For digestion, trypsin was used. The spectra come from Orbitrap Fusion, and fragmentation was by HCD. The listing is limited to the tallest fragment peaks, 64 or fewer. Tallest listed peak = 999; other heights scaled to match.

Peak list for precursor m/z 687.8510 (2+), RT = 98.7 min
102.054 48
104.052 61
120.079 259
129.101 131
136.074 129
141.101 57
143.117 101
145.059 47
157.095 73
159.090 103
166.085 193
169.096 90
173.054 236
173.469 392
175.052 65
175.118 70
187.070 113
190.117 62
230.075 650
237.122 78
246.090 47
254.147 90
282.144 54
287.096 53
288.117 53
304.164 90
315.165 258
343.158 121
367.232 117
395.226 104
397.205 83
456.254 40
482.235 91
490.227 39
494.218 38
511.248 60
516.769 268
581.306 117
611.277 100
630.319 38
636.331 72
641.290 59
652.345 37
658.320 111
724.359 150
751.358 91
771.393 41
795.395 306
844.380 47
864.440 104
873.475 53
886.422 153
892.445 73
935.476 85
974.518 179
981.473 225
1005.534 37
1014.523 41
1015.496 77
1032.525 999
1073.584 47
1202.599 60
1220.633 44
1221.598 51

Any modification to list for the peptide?
Reportable modification: yes; carbamylation on the N-terminus.

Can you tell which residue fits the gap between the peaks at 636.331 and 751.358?
The distance between the peaks is 115.027, which fits the residue mass of aspartate (D), 115.027.

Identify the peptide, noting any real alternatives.
(+43.01)-EGIPALDNFLDK (confidence 0.90)

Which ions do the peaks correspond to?
y9 1032.525 | b2 230.075 | y9^2+ 516.769 | imm F 120.079 | a3 315.165 | b1 173.054 | y1-H2O 129.101 | b3 343.158 | int. PALDNF 658.320 | y7 864.440 | y6 751.358 | int. PA 169.096 | y8 935.476 | int. PALD 397.205 | y9-NH3 1015.496 | y5 636.331 | b5 511.248 | int. PA-CO 141.101 | imm E 102.054 | a1 145.059 | y9-H2O 1014.523 | int. LDNF 490.227

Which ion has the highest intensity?
At m/z 1032.525: y9, corresponding to the last 9 residues (PALDNFLDK), charge 1+.

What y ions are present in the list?
y5, y6, y7, y8 and y9.

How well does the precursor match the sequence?
The theoretical m/z is 687.8486, which gives an error of +3.5 ppm.